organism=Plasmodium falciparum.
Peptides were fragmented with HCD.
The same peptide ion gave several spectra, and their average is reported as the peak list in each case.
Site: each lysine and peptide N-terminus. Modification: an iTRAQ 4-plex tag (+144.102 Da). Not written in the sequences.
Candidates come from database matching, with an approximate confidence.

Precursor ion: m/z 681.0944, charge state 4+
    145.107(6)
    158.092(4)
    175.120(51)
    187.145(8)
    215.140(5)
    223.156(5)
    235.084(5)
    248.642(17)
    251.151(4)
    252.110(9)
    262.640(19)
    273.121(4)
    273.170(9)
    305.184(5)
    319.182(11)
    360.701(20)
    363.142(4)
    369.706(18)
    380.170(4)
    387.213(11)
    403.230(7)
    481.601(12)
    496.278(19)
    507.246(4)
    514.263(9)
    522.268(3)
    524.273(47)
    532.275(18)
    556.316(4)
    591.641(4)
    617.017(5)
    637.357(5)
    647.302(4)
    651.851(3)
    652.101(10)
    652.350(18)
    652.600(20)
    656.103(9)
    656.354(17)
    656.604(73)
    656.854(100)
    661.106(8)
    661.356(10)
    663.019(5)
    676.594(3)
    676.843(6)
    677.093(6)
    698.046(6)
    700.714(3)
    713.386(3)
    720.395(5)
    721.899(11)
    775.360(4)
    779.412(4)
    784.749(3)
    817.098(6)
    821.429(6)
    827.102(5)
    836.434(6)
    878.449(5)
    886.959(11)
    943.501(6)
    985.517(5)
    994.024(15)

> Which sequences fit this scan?
- QNHITITNDKGRLS[Phospho]QDEIDR, 98%

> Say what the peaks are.
ion	m/z
parent-H3PO4++++ isotope	656.854
parent-H3PO4++++	656.604
y1+	175.120
b3+	524.273
b5-H2O++	360.701
a3+	496.278
b3++	262.640
b5++	369.706
y4+	532.275
y16-H3PO4++	994.024
y11-H3PO4++	721.899
b2+	387.213
y14-H3PO4++	886.959
b4++	319.182
internal-NH	252.110
b1+	273.170
y11+++	514.263
internal-IT-CO	187.145
y3+	403.230
y15-H3PO4++	943.501
parent-NH3++++ isotope	677.093
y13-H3PO4++	836.434
tag ion	145.107
parent-NH3++++	676.843
b4+	637.357
internal-HI-CO	223.156
internal-IT	215.140
b5-H2O+	720.395
y12-H3PO4++	779.412
internal-HI	251.151
y2-NH3+	273.121
y6+	775.360
y5+	647.302
b12+++	556.316
b3-NH3+	507.246
y1-NH3+	158.092
parent-H2O++++	676.594

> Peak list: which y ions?
y1, y3, y4, y5, y6 and y11.